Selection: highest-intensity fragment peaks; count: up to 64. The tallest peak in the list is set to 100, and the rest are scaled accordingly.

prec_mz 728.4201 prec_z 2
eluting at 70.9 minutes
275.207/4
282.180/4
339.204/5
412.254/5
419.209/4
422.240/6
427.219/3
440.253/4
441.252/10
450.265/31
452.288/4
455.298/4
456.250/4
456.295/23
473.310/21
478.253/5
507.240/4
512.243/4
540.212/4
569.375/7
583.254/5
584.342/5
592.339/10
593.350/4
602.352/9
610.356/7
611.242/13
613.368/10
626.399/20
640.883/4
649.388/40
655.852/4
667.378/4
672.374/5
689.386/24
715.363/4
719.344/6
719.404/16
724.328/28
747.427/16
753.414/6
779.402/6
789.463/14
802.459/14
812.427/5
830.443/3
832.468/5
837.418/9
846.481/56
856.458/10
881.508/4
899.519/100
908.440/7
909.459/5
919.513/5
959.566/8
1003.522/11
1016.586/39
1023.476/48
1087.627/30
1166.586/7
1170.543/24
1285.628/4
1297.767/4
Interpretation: GTPIAGLGYGLPIAR
Reliability: 0.99
Mods: none | Chemical formula: C67H110N18O18 | Bond coverage: 9 of 14 | Neutral mass: 1454.826 Da | Order not shown by the fragments: G1-T2, P3-I4, P12-R15
What each peak is: {"int. PIA": 282.18, "int. PIAG": 339.20, "a5+": 412.25, "b5-H2O+": 422.24, "b5+": 440.25, "int. PIAGL": 452.29, "y4+": 456.30, "y5+": 569.38, "b7-H2O+": 592.34, "b7+": 610.36, "y6+": 626.40, "y13++": 649.39, "b8+": 667.38, "precursor-H2O++": 719.40, "y7+": 789.46, "b9-H2O+": 812.43, "b9+": 830.44, "y8+": 846.48, "y9+": 959.57, "y10+": 1016.59, "y11+": 1087.63, "y13+": 1297.77}
Likely interfering peptide: DATEHAVLADFIPISEPTKK, charge 3, m/z 728.05; its peaks: y2+ 275.21, y4+ 473.31, y5+ 602.35, y6+ 689.39, b7+ 724.33, y8+ 899.52, b10+ 1023.48, b11+ 1170.54

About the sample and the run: The sample analysed here came from Adineta vaga. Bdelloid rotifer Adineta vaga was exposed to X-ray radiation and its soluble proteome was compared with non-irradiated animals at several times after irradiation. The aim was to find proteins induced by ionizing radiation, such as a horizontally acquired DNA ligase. Sample details: material: whole animal soluble protein extract. The sample was digested using trypsin. Run on timsTOF Pro.